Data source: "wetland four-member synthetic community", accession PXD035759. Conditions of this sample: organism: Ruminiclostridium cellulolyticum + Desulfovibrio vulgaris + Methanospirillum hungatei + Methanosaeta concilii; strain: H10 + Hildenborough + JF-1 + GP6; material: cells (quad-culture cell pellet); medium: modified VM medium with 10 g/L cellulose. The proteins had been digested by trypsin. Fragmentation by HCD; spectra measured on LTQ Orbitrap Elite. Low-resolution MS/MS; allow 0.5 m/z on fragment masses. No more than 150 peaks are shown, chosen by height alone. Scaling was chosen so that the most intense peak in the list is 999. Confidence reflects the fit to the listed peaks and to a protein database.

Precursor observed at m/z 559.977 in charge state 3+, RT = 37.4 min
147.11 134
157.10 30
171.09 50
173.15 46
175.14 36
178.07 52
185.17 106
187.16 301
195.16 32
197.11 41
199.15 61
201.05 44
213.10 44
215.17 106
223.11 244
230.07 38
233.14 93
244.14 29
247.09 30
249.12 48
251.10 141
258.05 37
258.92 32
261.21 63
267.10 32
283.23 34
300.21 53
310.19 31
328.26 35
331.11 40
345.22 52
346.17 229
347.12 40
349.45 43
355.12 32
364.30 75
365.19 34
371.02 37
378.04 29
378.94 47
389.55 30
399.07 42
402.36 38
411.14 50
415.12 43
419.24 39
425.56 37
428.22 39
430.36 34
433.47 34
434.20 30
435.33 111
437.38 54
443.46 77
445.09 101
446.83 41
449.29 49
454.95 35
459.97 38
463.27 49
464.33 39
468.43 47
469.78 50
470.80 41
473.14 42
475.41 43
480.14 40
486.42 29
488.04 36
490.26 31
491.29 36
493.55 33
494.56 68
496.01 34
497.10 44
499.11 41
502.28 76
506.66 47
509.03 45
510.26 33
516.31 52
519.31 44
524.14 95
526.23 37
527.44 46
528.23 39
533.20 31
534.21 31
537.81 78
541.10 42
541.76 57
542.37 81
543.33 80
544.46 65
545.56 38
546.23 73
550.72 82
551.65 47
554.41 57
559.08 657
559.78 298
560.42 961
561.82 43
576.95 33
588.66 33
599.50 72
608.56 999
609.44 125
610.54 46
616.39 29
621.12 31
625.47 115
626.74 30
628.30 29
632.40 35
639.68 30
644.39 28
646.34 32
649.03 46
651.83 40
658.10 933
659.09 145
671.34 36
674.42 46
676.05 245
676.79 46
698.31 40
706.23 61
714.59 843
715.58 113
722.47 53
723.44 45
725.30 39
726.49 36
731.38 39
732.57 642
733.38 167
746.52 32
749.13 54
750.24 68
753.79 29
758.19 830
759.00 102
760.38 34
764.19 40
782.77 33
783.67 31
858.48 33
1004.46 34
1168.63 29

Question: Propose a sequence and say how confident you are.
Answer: YSLVVIDRLQGGTEK (confident)

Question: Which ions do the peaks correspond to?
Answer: y1 (147.11); a2 (223.11); b2-H2O (233.14); b2 (251.10); b3-H2O (346.17); y4 (434.20); a4 (435.33); y8 2+ (445.09); b4 (463.27); y5 (491.29); y11 2+ (608.56); y12 2+ (658.10); y13 2+ (714.59); y7 (732.57); y7 13C (733.38); y14 2+ (758.19)